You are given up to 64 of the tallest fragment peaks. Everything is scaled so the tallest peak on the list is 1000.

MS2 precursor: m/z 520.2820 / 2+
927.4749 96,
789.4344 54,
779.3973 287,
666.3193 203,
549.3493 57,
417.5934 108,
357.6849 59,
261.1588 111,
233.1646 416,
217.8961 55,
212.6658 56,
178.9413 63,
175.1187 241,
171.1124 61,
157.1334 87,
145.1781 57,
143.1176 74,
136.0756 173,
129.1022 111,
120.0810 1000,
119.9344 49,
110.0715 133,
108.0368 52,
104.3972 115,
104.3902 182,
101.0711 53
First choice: IFLGGTFER (90%)
Modifications: none | Formula: C49H74N12O13 | Calculated monoisotopic mass: 1038.5498 Da | Mass error: -0.4 ppm | From protein: Outer membrane protein assembly factor BamA (bamA, A0ABR4RKG8) | Protein positions: 530-538 | Measured neutral mass: 1038.549 Da
Peak labels: y1 = 175.1187, y6 = 666.3193, y7 = 779.3973, b2 = 261.1588, a2 = 233.1646, LG-CO internal = 143.1176, LG internal = 171.1124, imm(F) = 120.0810

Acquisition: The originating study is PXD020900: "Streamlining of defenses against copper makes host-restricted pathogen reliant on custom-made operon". Material from Bordetella bronchiseptica was analysed. The sample: material: cells; medium: Stainer-Scholte medium. The protease here was trypsin. Instrument of acquisition: Q Exactive.